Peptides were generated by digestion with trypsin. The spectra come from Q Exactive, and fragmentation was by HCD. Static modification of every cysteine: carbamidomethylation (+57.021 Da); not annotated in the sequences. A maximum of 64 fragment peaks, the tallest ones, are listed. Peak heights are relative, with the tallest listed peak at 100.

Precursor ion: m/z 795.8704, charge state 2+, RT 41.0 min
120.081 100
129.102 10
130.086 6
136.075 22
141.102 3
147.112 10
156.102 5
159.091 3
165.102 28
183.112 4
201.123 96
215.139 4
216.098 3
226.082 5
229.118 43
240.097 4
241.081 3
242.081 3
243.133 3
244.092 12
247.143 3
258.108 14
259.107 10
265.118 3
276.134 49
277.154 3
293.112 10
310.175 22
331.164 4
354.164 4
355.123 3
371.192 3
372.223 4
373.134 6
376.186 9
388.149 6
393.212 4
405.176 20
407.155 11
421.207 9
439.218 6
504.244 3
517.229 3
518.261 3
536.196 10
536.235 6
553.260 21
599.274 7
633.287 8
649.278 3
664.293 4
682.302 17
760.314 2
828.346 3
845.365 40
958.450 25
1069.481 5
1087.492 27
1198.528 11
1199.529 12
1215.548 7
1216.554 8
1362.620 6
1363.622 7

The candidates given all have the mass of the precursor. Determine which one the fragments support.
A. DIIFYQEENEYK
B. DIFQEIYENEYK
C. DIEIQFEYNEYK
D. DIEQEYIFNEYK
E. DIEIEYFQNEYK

B fits best. Series b and y, matched ions: 7 for A, 14 for B, 7 for C, 6 for D and 6 for E.

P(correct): 0.99
Labelled peaks: [(147.11, "y1+"), (310.18, "y2+"), (439.22, "y3+"), (553.26, "y4+"), (682.30, "y5+"), (845.37, "y6+"), (958.45, "y7+"), (1087.49, "y8+"), (1215.55, "y9+"), (1362.62, "y10+"), (229.12, "b2+"), (376.19, "b3+"), (504.24, "b4+"), (633.29, "b5+"), (129.10, "y1-H2O+"), (130.09, "y1-NH3+"), (421.21, "y3-H2O+"), (536.24, "y4-NH3+"), (664.29, "y5-H2O+"), (828.35, "y6-NH3+"), (1069.48, "y8-H2O+"), (1198.53, "y9-NH3+"), (599.27, "y9-H2O++"), (201.12, "a2+"), (215.14, "internal-EI-CO"), (216.10, "internal-EN-CO"), (226.08, "internal-EN-H2O"), (240.10, "internal-QE-H2O"), (243.13, "internal-EI"), (244.09, "internal-EN"), (258.11, "internal-QE"), (265.12, "internal-YE-CO"), (276.13, "internal-FQ"), (277.15, "internal-IY"), (293.11, "internal-YE"), (355.12, "internal-ENE-H2O"), (371.19, "internal-QEI"), (373.13, "internal-ENE"), (405.18, "internal-FQE"), (407.16, "internal-YEN"), (518.26, "internal-IFQE"), (536.20, "internal-YENE"), (120.08, "imm F"), (136.08, "imm Y"), (1199.53, "y9-NH3+ M+1"), (1216.55, "y9+ M+1"), (1363.62, "y10+ M+1")]